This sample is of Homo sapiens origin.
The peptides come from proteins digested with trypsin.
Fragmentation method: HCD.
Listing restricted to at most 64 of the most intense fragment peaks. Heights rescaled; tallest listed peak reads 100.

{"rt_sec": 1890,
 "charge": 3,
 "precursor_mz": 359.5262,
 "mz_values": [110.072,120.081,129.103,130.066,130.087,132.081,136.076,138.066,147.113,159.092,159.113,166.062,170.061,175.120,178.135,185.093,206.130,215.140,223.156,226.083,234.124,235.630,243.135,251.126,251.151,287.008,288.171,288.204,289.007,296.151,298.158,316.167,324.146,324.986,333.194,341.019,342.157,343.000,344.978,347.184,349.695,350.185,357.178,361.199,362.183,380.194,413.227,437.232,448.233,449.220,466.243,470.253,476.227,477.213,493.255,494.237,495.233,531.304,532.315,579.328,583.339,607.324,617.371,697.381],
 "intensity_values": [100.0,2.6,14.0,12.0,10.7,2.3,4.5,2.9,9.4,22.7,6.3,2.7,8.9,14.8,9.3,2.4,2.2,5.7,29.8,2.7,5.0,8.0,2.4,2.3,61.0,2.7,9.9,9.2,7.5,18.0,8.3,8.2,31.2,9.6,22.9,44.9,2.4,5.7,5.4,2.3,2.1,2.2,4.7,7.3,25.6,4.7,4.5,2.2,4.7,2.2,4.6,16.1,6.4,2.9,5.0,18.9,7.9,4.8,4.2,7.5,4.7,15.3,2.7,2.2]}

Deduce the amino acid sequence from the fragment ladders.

Precursor at m/z 359.5262 and 3+, hence neutral mass 1075.557 Da.

y series, read from the C-terminus, beginning at water plus a proton (19.018):
y1 147.113: +128.095 = K
y2 333.194: +186.081 = W
y3 470.253: +137.059 = H
y4 583.339: +113.086 = L/I
y5 697.381: +114.042 = N
Step from the final y ion to the whole peptide (MH+): 379.18 = a stretch of undetermined residues

b series, N-terminal residue first, counted from a proton (1.007):
b2 251.151: +250.144 = a gap that fits H + L/I (order open)
b3 380.194: +129.043 = maybe E
b4 494.237: +114.043 = N
b5 607.324: +113.087 = L/I
Taking water and the last b ion from MH+ leaves 451.23 = a stretch of undetermined residues

Sequence with mass gaps: [250.144 Da][129.043 Da]NLHWK. L is written for L/I.

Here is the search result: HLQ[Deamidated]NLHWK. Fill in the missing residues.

The gap of 250.144 is HL, calculated 250.143.
The gap of 129.043 is Q[Deamidated], calculated 129.043.
Peptide mass: 1075.556 Da (calculated).

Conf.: 98%
What each peak is:
* 110.072 = imm H
* 129.103 = y1-18
* 130.087 = y1-17
* 147.113 = y1
* 159.092 = imm W
* 215.140 = LQ[Deamidated]-28 internal
* 223.156 = a2
* 235.630 = y3^2+
* 243.135 = LQ[Deamidated] internal
* 251.151 = b2
* 296.151 = HW-28 internal
* 316.167 = y2-17
* 324.146 = HW internal
* 333.194 = y2
* 357.178 = LQ[Deamidated]N internal
* 362.183 = b3-18
* 380.194 = b3
* 437.232 = LHW internal
* 466.243 = a4
* 470.253 = y3
* 476.227 = b4-18
* 477.213 = b4-17
* 494.237 = b4
* 579.328 = a5
* 583.339 = y4
* 607.324 = b5
* 697.381 = y5